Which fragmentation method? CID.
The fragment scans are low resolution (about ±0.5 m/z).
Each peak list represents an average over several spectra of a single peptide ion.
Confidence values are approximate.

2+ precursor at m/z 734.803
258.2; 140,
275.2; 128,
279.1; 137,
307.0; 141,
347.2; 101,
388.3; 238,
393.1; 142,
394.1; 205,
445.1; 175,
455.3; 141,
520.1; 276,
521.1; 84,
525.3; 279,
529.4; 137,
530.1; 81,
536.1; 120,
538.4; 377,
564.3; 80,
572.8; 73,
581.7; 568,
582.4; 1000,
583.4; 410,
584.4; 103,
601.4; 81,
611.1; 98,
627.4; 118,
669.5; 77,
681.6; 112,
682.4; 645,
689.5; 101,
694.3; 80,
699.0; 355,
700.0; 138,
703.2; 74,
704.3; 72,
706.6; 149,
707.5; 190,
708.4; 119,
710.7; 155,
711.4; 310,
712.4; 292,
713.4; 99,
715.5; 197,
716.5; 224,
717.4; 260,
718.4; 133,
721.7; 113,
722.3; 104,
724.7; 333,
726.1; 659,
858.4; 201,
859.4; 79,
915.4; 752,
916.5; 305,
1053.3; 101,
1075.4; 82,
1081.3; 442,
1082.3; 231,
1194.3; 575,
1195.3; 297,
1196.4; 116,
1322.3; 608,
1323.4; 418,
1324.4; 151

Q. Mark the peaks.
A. 275.2 y2 +QK, 388.3 y3 +I, 525.3 y4 +H, 582.4 y5 +G, 858.4 y7 +EF, 915.4 y8 +G, 1075.4 y9 +C(cam), 538.4 y9²⁺, 581.7 y10²⁺ +S, 307.0 b2 +C(pyrocam)Y, 394.1 b3 +S, 611.1 b5 +C(cam)G, 1081.3 b9, 1194.3 b10 +I, 258.2 y2-NH3, 564.3 y5-H2O, 572.8 y10-H2O²⁺, 536.1 b4-H2O, 279.1 a2, 1053.3 a9, 726.1 precursor-H2O²⁺, 583.4 y5+i, 859.4 y7+i, 916.5 y8+i, 1082.3 b9+i, 1195.3 b10+i

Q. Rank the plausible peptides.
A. C(pyrocam)YSC(cam)GEFGHIQK, 0.99

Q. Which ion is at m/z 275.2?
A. Assignment for m/z 275.2: y2, i.e. the last 2 residues (QK), charge 1+.

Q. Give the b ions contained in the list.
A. b2, b3, b5, b9 and b10.

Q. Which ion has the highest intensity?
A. The signal at m/z 582.4 corresponds to y5, namely the last 5 residues (GHIQK), charge 1+.

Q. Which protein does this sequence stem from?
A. CCHC-type zinc finger nucleic acid binding protein (Cnbp, P62634), residues 119 to 130.